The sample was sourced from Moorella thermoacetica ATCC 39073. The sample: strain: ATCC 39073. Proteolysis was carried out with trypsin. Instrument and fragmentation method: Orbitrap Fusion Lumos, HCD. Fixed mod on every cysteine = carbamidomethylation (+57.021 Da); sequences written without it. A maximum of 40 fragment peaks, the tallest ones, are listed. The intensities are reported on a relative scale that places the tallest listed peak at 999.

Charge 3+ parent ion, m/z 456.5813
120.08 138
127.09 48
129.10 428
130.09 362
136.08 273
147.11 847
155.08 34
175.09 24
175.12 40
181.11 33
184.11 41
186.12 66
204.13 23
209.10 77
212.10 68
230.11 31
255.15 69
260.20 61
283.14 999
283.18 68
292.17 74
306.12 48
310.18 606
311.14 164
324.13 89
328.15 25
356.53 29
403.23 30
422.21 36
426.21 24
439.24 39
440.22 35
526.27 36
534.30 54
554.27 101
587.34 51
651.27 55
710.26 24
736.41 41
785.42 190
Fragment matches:
* 127.09 = int PG-CO
* 129.10 = y1-H2O+
* 130.09 = y1-NH3+
* 147.11 = y1+
* 155.08 = int PG
* 186.12 = y2-H2O+
* 204.13 = y2+
* 212.10 = b3-H2O+
* 230.11 = b3+
* 283.14 = b4-H2O+
* 283.18 = int PGK
* 292.17 = b7++
* 403.23 = y5+
* 534.30 = y12++
* 785.42 = y9+
Potential peptides:
* AGTAPGKPGVEAAGGK (highly likely)
Error: +1.2 ppm
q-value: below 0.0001
Neutral mass: 1366.722 Da